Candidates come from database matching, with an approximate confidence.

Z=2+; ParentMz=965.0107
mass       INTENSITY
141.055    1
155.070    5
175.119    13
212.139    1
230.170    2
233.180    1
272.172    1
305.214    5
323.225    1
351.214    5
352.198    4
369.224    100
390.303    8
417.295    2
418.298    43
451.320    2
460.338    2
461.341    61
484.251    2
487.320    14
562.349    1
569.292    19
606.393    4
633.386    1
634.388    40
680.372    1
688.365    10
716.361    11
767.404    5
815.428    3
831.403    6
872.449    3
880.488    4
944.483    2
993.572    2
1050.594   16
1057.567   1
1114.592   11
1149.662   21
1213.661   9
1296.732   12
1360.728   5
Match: [+304.2071]-LC[+47.9847]FVGLISM[+15.9949]IDPPR
How sure: fairly high
Not ruled out: none close
PTMs: a TMTpro tag on the N-terminus, trioxidation on C2 and oxidation on M9
Molecular formula: C79[13C]7H142N18[15N]2O25S2
Calculated mass: 1928.0072 Da
Mass error: -0.2 ppm
Backbone bonds with an ion: 11 of 13
Precursor neutral mass: 1928.007 Da
Order not shown by the fragments: S8-I10
Ions assigned: y1 at 175.12 | y2 at 272.17 | intact tag at 305.21 | y3-18 at 351.21 | y3-17 at 352.20 | y3 at 369.22 | a1 at 390.30 | b1 at 418.30 | y4 at 484.25 | b2 at 569.29 | y6-64 at 680.37 | a3 at 688.37 | b3 at 716.36 | y7-64 at 767.40 | b4 at 815.43 | y7 at 831.40 | b5 at 872.45 | y8-64 at 880.49 | y8 at 944.48 | y9-64 at 993.57 | y10-64 at 1050.59 | y9 at 1057.57 | y10 at 1114.59 | y11-64 at 1149.66 | y11 at 1213.66 | y12-64 at 1296.73 | y12 at 1360.73

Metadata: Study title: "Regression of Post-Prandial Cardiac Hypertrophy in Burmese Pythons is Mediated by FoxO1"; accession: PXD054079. Sample organism: Python bivittatus. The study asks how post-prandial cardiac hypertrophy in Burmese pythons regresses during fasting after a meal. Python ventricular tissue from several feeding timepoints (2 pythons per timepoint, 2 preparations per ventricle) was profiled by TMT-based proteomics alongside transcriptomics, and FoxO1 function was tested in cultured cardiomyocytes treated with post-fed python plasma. Sample details: material: heart ventricle tissue; mixed: pooled feeding timepoints (TMT multiplex). Proteins were proteolysed with trypsin. Acquisition instrument: Q Exactive HF-X. Charge deconvolution was applied to those fragments whose charge was readable.